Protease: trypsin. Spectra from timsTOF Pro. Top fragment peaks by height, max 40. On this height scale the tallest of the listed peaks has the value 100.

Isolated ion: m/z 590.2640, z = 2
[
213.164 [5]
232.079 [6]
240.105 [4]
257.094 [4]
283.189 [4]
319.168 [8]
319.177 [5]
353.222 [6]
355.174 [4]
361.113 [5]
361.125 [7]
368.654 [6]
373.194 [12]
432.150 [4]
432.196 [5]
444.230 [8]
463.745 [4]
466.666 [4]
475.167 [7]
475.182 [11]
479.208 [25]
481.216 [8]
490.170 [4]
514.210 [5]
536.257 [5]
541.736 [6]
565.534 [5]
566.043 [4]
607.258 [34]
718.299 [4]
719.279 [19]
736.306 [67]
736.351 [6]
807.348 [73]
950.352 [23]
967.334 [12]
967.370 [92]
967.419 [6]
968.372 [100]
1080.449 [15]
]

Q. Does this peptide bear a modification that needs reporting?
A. Yes. The peptide carries the following: carbamidomethylation on C3 and carbamidomethylation on C7.

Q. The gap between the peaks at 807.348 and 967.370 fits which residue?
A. Observed difference: 160.022. Matching residue: cysteine (C) with carbamidomethylation. Residue mass: 160.031.

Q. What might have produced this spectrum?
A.
#1 VIC(+57.02)AEQC(+57.02)SGR	0.99

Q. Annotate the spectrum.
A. {"b2": 213.164, "y3": 319.168, "b3-H2O": 355.174, "y6^2+": 368.654, "b3": 373.194, "b4": 444.230, "y8-H2O^2+": 475.182, "y4": 479.208, "y5": 607.258, "y6-H2O": 718.299, "y6-NH3": 719.279, "y6": 736.306, "y7": 807.348, "y8-NH3": 950.352, "y8": 967.370, "y8 iso1": 968.372, "y9": 1080.449}

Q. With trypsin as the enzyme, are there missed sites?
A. No site was missed.

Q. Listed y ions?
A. y3, y4, y5, y6, y7, y8 and y9.

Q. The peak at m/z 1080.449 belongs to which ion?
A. Identity of m/z 1080.449: y9 - the last 9 residues (ICAEQCSGR), charge 1+.

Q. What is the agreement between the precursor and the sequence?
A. With a calculated m/z of 590.2659, the error comes to -3.2 ppm.